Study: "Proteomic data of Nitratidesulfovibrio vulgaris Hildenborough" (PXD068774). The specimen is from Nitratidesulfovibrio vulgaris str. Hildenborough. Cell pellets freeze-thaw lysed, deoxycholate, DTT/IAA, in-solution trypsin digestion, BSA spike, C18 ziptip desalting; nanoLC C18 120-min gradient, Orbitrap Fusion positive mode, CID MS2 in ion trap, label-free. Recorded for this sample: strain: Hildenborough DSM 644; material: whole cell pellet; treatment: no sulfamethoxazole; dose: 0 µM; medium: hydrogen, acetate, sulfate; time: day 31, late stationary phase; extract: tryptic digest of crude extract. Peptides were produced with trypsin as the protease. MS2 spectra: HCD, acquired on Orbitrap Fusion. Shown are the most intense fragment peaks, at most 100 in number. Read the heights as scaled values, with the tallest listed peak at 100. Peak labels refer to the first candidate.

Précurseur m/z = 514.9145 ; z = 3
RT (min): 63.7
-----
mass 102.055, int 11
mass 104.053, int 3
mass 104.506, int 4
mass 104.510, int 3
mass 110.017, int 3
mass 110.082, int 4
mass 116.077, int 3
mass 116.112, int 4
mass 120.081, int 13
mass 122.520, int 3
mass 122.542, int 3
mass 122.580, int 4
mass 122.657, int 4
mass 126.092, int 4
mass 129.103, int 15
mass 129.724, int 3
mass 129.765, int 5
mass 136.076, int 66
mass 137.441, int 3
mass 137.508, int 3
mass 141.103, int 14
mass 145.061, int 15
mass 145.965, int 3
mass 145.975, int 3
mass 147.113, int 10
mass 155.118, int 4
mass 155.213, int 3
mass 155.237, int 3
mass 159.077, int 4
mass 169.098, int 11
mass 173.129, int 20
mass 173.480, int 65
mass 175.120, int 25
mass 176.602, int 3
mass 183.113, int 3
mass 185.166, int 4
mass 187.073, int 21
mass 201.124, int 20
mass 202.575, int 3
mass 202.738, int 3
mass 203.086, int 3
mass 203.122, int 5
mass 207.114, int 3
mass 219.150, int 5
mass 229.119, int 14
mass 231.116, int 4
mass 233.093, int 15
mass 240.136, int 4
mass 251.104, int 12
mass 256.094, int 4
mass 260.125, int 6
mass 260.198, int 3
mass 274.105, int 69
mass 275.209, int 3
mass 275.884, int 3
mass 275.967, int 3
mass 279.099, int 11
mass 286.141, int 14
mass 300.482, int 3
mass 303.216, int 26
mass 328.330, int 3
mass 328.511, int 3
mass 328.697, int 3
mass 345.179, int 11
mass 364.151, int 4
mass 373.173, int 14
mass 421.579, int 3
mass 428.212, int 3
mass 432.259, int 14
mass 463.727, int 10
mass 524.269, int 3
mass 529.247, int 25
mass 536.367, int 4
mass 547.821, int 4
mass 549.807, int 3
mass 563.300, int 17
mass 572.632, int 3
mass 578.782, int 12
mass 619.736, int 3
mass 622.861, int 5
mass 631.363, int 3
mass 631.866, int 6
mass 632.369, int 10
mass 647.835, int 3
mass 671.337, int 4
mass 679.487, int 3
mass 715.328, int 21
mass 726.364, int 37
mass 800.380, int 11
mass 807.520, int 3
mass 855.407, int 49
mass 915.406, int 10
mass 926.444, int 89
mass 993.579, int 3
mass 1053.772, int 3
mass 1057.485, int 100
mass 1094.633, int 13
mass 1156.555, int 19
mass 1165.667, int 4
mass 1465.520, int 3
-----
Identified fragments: 175.120 -> y1 +R, 303.216 -> y2 +K, 432.259 -> y3 +E, 563.300 -> y4 +M, 726.364 -> y5 +Y, 855.407 -> y6 +E, 428.212 -> y6++, 926.444 -> y7 +A, 463.727 -> y7++, 1057.485 -> y8 +M, 529.247 -> y8++, 1156.555 -> y9 +V, 578.782 -> y9++, 715.328 -> y12++ +SGE, 201.124 -> b2 +IS, 183.113 -> b2-H2O, 240.136 -> b3-H2O, 173.129 -> a2, 145.061 -> int. SG, 159.077 -> int. GE-CO, 187.073 -> int. GE, 203.086 -> int. MA, 203.122 -> int. VM-CO, 231.116 -> int. VM, 256.094 -> int. SGE-H2O, 274.105 -> int. SGE, 286.141 -> int. GEV, 364.151 -> int. AEY, 373.173 -> int. SGEV, 102.055 -> imm(E), 104.053 -> imm(M), 136.076 -> imm(Y)
Call: ISGEVMAEYMEKR
Confidence: confident
Formula: C65H107N17O22S2
Error: -0.1 ppm
Explained intensity: 64%
Backbone bonds with an ion: 11 of 12
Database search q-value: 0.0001
Taxon: Nitratidesulfovibrio vulgaris
Apparently also in the isolation window: LDEFFMAR (2+), giving 229.119 -> b2, 524.269 -> y4, 671.337 -> y5, 800.380 -> y6, 915.406 -> y7